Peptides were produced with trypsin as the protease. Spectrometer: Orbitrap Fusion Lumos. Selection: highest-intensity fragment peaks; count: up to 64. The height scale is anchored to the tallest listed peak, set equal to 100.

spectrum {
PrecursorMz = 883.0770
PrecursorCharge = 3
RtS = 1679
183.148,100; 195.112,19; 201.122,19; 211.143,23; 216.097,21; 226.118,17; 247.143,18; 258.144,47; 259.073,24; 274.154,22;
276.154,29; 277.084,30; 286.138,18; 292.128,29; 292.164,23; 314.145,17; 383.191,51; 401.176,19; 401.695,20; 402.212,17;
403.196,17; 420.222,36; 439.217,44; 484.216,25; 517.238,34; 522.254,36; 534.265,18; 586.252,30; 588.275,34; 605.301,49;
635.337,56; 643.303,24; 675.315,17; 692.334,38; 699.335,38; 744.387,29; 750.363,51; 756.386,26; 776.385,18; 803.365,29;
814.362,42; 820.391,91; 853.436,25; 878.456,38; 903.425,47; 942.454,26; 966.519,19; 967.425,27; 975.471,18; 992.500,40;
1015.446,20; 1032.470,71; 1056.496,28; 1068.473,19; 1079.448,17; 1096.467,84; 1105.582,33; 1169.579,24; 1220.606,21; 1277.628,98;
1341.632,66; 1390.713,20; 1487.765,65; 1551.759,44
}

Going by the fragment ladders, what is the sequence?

The precursor m/z of 883.0770 at charge 3+ translates to a neutral mass of 2646.209 Da.

Series: y; read from: C-terminus; start: water plus a proton (19.018):
y2 276.154: +257.136 = a gap, perhaps A + W, or E + K, or R + T
y3 439.217: +163.063 = Y
y4 586.252: +147.035 = M(+15.99)
y5 699.335: +113.083 = L/I
y6 814.362: +115.027 = D
y7 942.454: +128.092 = K
y8 1056.496: +114.042 = N
y9 1169.579: +113.083 = L/I
y11 1341.632: +172.053 = a gap, perhaps D + G
y13 1551.759: +210.127 = a gap, perhaps L/I + P
From the last y ion to the intact peptide (MH+): 1095.46 = a gap that this step does not resolve

With a proton (1.007) as the starting point, the b ladder from the N-terminus reads:
b2 292.164: +291.157 = a gap, perhaps K + Y
b3 420.222: +128.058 = Q
b4 534.265: +114.043 = N
b5 605.301: +71.036 = A
b6 692.334: +87.033 = S
b7 820.391: +128.057 = Q
b8 967.425: +147.034 = M(+15.99)
b9 1096.467: +129.042 = E

Combined: (291.157 Da)QNASQM(ox)E(210.127 Da)(172.053 Da)LNKDLM(ox)Y(257.136 Da). These steps give only the mass of each gap. Mass does not tell L from I, so L stands for either.

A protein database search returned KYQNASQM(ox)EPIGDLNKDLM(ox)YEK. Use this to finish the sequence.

KY weighs 291.158, for the gap of 291.157.
PI weighs 210.137, for the gap of 210.127.
GD weighs 172.048, for the gap of 172.053.
EK weighs 257.138, for the gap of 257.136.
Its calculated mass is 2646.231 Da, and the precursor gives 2646.209.

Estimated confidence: 0.99
Ions assigned: {"internal-PI-CO": 183.148, "internal-PI": 211.143, "internal-SQ": 216.097, "y2-H2O": 258.144, "internal-M(ox)E-H2O": 259.073, "b2-H2O": 274.154, "y2": 276.154, "internal-M(ox)E": 277.084, "internal-IGD": 286.138, "internal-YQ": 292.128, "b2": 292.164, "internal-QNA": 314.145, "internal-PIGD": 383.191, "internal-QNAS": 401.176, "b7-H2O^2": 401.695, "b3-H2O": 402.212, "b3-NH3": 403.196, "b3": 420.222, "y3": 439.217, "b8^2": 484.216, "b4-NH3": 517.238, "y4-CH4SO": 522.254, "b4": 534.265, "y4": 586.252, "b5-NH3": 588.275, "b5": 605.301, "y5-CH4SO": 635.337, "b6": 692.334, "y5": 699.335, "y13-CH4SO^2": 744.387, "y6-CH4SO": 750.363, "y13^2": 776.385, "b7-NH3": 803.365, "y6": 814.362, "b7": 820.391, "y7-CH4SO": 878.456, "b8-CH4SO": 903.425, "y7": 942.454, "b8": 967.425, "y8-CH4SO": 992.500, "b9-CH4SO": 1032.470, "y8": 1056.496, "a9": 1068.473, "b9-NH3": 1079.448, "b9": 1096.467, "y9-CH4SO": 1105.582, "y9": 1169.579, "y10-CH4SO": 1220.606, "y11-CH4SO": 1277.628, "y11": 1341.632, "y12-CH4SO": 1390.713, "y13-CH4SO": 1487.765, "y13": 1551.759}